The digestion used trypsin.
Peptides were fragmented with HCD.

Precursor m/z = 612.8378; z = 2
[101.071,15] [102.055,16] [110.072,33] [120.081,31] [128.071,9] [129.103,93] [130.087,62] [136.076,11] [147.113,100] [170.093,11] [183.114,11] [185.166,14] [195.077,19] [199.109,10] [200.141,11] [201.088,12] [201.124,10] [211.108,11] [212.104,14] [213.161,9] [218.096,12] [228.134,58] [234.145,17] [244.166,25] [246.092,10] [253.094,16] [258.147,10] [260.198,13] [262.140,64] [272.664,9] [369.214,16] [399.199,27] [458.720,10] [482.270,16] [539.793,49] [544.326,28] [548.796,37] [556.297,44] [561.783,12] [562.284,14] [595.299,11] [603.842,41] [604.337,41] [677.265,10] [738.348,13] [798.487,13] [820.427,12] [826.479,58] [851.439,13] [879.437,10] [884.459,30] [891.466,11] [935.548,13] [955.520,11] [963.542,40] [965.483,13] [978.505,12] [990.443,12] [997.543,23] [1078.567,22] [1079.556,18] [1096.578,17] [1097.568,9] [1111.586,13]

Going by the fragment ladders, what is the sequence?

A neutral mass of 1223.661 Da follows from the precursor at m/z 612.8378 with charge 2+.

y series, read from the C-terminus, starting from water plus a proton (19.018):
y1 147.113: +128.095 = K
y2 262.140: +115.027 = D
y3 399.199: +137.059 = H
y? 884.459: +485.260 = a gap that this step does not resolve
y? 997.543: +113.084 = L/I
y? 1111.586: +114.043 = N
End of the y ladder to MH+: 113.08 = L/I

The b series goes from the N-terminus, and its starting value is a proton (1.007):
b2 228.134: +227.127 = a mass that would fit A + R, or L/I + N, or Q + V
b? 826.479: +598.345 = a gap that this step does not resolve
b? 963.542: +137.063 = H
b? 1078.567: +115.025 = D
What is left from the last b ion to MH+ less water: 128.09 = K

Result: LNL<485.260>HDK, incomplete where a mass is shown. L stands for leucine or isoleucine, which have the same mass.

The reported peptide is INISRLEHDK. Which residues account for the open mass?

- SRLE: calculated 485.260, observed 485.260
Peptide mass: 1223.662 Da (calculated).

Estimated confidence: 0.99
Ions assigned: {"imm E": 102.055, "imm H": 110.072, "y1-H2O": 129.103, "y1-NH3": 130.087, "y1": 147.113, "int IS-H2O": 183.114, "a2": 200.141, "int IS": 201.124, "b2-NH3": 211.108, "b2": 228.134, "int HD": 253.094, "y2": 262.140, "y3": 399.199, "b8²⁺": 482.270, "y9²⁺": 556.297, "a7": 798.487, "b7": 826.479, "y7": 884.459, "a8": 935.548, "b8": 963.542, "y8": 997.543, "b9": 1078.567, "y9": 1111.586}